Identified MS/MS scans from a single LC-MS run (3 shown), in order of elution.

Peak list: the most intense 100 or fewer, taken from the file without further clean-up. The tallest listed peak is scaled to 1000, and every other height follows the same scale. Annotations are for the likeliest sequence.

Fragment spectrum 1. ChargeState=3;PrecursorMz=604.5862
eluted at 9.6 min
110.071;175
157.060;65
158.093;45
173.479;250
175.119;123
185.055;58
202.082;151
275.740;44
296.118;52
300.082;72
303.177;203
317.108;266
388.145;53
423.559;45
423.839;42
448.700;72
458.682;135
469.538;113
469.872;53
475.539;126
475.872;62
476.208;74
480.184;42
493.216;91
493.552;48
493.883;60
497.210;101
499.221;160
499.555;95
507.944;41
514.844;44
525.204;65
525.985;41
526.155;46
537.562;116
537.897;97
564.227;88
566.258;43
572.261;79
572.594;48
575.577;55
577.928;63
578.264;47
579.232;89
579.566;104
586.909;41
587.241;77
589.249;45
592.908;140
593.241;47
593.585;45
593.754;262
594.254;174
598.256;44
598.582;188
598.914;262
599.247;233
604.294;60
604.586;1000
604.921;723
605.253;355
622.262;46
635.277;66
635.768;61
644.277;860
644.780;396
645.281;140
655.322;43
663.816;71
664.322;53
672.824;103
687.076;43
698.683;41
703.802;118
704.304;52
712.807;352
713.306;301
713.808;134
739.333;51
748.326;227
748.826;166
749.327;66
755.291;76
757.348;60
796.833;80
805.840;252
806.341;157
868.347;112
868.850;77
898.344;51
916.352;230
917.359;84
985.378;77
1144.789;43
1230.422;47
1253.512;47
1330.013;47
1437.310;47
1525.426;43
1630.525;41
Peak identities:
* 175.119 = y1 +R
* 303.177 = y2 +Q
* 916.352 = y7
* 458.682 = y7(2+)
* 593.754 = y10(2+) +GGR
* 644.277 = y11(2+) +T
* 712.807 = y12(2+) +H
* 748.326 = y13(2+) +A
* 499.221 = y13(3+)
* 805.840 = y14(2+) +D
* 537.562 = y14(3+)
* 575.577 = y15(3+) +N
* 202.082 = b2 +SN
* 317.108 = b3 +D
* 388.145 = b4 +A
* 525.204 = b5 +H
* 448.700 = b9(2+)
* 755.291 = b14(2+)
* 158.093 = y1-NH3
* 898.344 = y7-H2O
* 635.277 = y11-H2O(2+)
* 635.768 = y11-NH3(2+)
* 703.802 = y12-H2O(2+)
* 796.833 = y14-H2O(2+)
* 185.055 = b2-NH3
* 300.082 = b3-NH3
* 497.210 = a5
* 598.582 = precursor-H2O(3+)
* 598.914 = precursor-NH3(3+)
* 604.586 = precursor(3+)
* 110.071 = H immonium
* 499.555 = y13(3+) iso1
* 537.897 = y14(3+) iso1
* 594.254 = y10(2+) iso1
* 599.247 = precursor-NH3(3+) iso1
* 604.921 = precursor(3+) iso1
* 605.253 = precursor(3+) iso2
* 644.780 = y11(2+) iso1
* 645.281 = y11(2+) iso2
* 704.304 = y12-H2O(2+) iso1
* 713.306 = y12(2+) iso1
* 713.808 = y12(2+) iso2
* 748.826 = y13(2+) iso1
* 749.327 = y13(2+) iso2
* 806.341 = y14(2+) iso1
* 917.359 = y7 iso1
Top hit: SNDAHTGGRPSY(+79.97)GEQR
Certainty: 98%
Precursor mass error: -0.9 ppm
Observed mass: 1810.737 Da

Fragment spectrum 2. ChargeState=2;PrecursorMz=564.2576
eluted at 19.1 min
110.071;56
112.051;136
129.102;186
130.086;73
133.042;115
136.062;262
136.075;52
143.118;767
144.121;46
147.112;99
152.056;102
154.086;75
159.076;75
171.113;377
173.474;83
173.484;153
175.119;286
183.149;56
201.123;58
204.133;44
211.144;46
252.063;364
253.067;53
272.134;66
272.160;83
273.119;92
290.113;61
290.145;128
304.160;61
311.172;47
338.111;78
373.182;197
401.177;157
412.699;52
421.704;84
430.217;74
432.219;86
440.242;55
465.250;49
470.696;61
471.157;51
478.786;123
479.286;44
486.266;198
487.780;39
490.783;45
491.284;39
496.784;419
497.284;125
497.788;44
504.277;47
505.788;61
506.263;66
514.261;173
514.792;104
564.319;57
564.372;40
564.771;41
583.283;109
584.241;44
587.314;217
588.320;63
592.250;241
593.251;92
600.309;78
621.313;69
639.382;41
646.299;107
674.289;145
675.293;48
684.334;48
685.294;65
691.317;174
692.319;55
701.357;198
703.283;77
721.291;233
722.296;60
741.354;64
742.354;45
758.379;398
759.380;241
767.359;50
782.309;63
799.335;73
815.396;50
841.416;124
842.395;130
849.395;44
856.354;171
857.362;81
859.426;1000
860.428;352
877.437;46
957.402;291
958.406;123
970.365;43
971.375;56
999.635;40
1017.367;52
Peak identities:
* 175.119 = y1 +R
* 290.145 = y2 +D
* 471.157 = y3 +T(+79.97)
* 584.241 = y4 +I
* 685.294 = y5 +T
* 799.335 = y6 +N
* 856.354 = y7 +G
* 957.402 = y8 +T
* 171.113 = b2 +AV
* 272.160 = b3 +T
* 272.134 = y2-H2O
* 273.119 = y2-NH3
* 373.182 = y3-H3PO4
* 486.266 = y4-H3PO4
* 587.314 = y5-H3PO4
* 701.357 = y6-H3PO4
* 782.309 = y6-NH3
* 758.379 = y7-H3PO4
* 859.426 = y8-H3PO4
* 430.217 = y8-H3PO4(2+)
* 470.696 = y8-NH3(2+)
* 311.172 = b4-H2O
* 143.118 = a2
* 159.076 = int(TG)
* 201.123 = int(VT)
* 144.121 = a2 iso1
* 588.320 = y5-H3PO4 iso1
* 759.380 = y7-H3PO4 iso1
* 857.362 = y7 iso1
* 860.428 = y8-H3PO4 iso1
* 958.406 = y8 iso1
Top hit: AVTGNTIT(+79.97)DR
Certainty: 99%
Precursor mass error: -1.2 ppm
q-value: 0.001
Observed mass: 1126.501 Da

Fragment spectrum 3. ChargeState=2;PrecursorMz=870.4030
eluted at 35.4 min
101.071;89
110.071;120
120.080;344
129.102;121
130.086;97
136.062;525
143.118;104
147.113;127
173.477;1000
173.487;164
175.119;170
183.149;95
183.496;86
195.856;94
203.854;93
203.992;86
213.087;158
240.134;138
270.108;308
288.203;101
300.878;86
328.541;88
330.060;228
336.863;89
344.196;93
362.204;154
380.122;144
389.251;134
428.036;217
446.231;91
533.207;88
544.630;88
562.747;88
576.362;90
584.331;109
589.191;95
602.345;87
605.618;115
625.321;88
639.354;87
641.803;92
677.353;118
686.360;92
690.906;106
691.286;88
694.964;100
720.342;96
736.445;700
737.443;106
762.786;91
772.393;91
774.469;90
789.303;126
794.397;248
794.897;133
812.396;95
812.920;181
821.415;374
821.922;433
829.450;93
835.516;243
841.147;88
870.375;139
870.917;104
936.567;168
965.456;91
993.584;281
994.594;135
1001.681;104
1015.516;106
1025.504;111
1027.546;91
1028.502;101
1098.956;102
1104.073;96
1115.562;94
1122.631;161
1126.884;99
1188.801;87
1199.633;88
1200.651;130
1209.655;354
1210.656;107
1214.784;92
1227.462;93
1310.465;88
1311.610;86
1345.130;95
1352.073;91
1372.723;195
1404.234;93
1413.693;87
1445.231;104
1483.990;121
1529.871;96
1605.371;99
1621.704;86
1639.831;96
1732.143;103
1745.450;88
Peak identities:
* 175.119 = y1 +R
* 288.203 = y2 +L
* 389.251 = y3 +T
* 736.445 = y6 +PLH
* 835.516 = y7 +V
* 936.567 = y8 +T
* 993.584 = y9 +G
* 1122.631 = y10 +E
* 1209.655 = y11 +S
* 1372.723 = y12 +Y
* 213.087 = b2-H3PO4
* 270.108 = b3-H3PO4
* 821.415 = precursor-H3PO4(2+)
* 110.071 = H immonium
* 737.443 = y6 iso1
* 821.922 = precursor-H3PO4(2+) iso1
* 994.594 = y9 iso1
* 1210.656 = y11 iso1
Top hit: T(+79.97)EGYSEGTVPLHTLR
Certainty: 99%
Precursor mass error: -0.7 ppm
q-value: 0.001
Observed mass: 1738.791 Da

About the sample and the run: The material is from Alicyclobacillus acidoterrestris. Cells ground in liquid nitrogen, lysed in urea buffer, TCA precipitated, trypsin digested, reduced and alkylated; phosphopeptides enriched; LC-MS/MS on Q Exactive HF. Sample details: material: cells; medium: AAM medium. Proteolysis was carried out with trypsin. Measured on Q Exactive HF (HCD).